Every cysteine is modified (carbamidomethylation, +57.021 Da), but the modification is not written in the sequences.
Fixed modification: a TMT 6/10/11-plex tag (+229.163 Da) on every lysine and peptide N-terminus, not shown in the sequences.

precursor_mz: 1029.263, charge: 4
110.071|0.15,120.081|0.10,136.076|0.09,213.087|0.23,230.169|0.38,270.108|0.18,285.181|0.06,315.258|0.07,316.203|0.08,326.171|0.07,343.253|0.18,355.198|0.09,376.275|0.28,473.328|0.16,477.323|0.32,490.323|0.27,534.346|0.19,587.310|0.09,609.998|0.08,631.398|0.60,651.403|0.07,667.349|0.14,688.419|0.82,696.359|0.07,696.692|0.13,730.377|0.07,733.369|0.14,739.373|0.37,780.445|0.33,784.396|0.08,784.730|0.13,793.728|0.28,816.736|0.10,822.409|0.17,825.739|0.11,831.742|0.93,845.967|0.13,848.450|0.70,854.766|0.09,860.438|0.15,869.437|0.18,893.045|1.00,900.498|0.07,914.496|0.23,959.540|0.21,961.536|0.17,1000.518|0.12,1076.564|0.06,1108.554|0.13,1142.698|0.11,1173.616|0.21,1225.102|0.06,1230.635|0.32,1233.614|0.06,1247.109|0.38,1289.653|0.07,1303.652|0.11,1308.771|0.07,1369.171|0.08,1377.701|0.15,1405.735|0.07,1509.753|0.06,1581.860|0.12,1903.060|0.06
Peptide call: LFPSGLDQKDMHGDSEYNIMFGPDICGPGTK (99%)
Calculated monoisotopic mass: 4113.0254 Da | Cleavages seen: 23 of 30 | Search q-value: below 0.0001 | From protein: Calreticulin (Calr, P14211) | Species: Mus musculus | Residues the ladder does not order: P3-D7, Q8-D10, G13-D14
Annotated peaks: 110.071 = imm. H | 120.081 = imm. F | 136.076 = imm. Y | 213.087 = internal-PD | 230.169 = tag ion | 270.108 = internal-GPD | 315.258 = a1 | 316.203 = y4²⁺ | 326.171 = internal-PDI | 343.253 = b1 | 355.198 = internal-PSGL | 376.275 = y1 | 477.323 = y2 | 490.323 = b2 | 534.346 = y3 | 587.310 = y9²⁺ | 609.998 = b12³⁺ | 631.398 = y4 | 667.349 = b14³⁺ | 688.419 = y5 | 696.359 = b15³⁺ | 696.692 = b15³⁺ isotope | 739.373 = b16³⁺ | 780.445 = b10²⁺ | 793.728 = b17³⁺ | 831.742 = b18³⁺ | 845.967 = b11²⁺ | 848.450 = y6 | 869.437 = b19³⁺ | 914.496 = b12²⁺ | 959.540 = b7 | 961.536 = y7 | 1000.518 = b14²⁺ | 1076.564 = y8 | 1108.554 = b16²⁺ | 1173.616 = y9 | 1230.635 = y10 | 1247.109 = b18²⁺ | 1303.652 = b19²⁺ | 1369.171 = b20²⁺ | 1377.701 = y11

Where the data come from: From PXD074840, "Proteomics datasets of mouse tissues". Organism of origin: Mus musculus. Conditions of this sample: strain: C57BL/6N; sex: male and female mixed in TMT set. The digesting enzyme was trypsin. MS instrument: Orbitrap Exploris 240 | fragmentation: HCD.